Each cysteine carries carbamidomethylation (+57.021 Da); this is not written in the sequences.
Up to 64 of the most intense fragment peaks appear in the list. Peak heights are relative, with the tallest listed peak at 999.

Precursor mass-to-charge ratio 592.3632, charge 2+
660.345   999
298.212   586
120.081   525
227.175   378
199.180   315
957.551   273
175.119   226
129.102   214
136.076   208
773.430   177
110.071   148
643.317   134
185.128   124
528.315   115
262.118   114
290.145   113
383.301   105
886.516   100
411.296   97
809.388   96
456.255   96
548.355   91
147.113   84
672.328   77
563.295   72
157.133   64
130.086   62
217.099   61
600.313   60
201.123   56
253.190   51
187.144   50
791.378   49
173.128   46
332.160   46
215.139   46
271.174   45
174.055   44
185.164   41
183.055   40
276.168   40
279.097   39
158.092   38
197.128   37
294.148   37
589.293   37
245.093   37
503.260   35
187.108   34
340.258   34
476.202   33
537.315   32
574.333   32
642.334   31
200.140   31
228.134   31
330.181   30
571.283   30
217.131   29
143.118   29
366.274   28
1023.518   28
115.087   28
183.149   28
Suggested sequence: ILALIPPW[Trp->Kynurenin]TR, 0.85
PTMs: oxidation to kynurenine on W8
Theoretical neutral mass: 1182.7125 Da
Mass error: -0.5 ppm
Matched intensity: 54%
Bonds covered: 7 of 9
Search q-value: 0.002
Marked peaks: 157.133: LA-CO internal; 158.092: y1-NH3; 175.119: y1; 185.128: LA internal; 199.180: a2; 227.175: b2; 276.168: y2; 298.212: b3; 383.301: a4; 411.296: b4; 563.295: y4; 642.334: y5-H2O; 643.317: y5-NH3; 660.345: y5; 773.430: y6; 886.516: y7; 957.551: y8

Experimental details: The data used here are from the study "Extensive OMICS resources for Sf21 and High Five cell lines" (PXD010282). The study's record names Spodoptera frugiperda and Trichoplusia ni. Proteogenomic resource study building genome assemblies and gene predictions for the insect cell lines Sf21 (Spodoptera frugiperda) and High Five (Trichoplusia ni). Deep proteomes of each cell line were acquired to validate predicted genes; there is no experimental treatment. Conditions of this sample: strain: Sf21; material: cells; extract: tryptic peptides, high pH reversed-phase prefractionated; method: MaxQuant Andromeda peak list, HCD FTMS. Proteolysis: trypsin. Processing: isotope clusters collapsed and converted to charge 1; other peaks left as measured.